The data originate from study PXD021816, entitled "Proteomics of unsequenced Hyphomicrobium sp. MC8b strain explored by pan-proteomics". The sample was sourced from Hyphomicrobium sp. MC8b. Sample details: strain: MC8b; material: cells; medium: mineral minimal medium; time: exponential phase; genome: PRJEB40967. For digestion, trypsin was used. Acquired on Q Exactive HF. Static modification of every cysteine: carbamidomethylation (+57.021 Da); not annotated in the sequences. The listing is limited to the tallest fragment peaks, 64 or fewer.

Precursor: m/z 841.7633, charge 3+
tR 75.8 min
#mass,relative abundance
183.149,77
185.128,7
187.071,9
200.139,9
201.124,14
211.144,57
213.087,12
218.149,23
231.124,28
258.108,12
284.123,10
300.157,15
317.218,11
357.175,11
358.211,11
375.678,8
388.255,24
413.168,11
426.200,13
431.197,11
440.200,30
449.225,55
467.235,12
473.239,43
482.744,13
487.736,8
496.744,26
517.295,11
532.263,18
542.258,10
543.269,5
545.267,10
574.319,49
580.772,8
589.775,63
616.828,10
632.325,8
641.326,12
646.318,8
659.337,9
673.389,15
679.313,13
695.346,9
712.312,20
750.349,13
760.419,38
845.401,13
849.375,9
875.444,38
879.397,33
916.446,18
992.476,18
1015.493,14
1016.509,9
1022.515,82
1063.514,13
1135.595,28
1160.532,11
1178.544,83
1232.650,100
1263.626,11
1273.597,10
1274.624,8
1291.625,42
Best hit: no confident match
Neutral mass: 2522.268 Da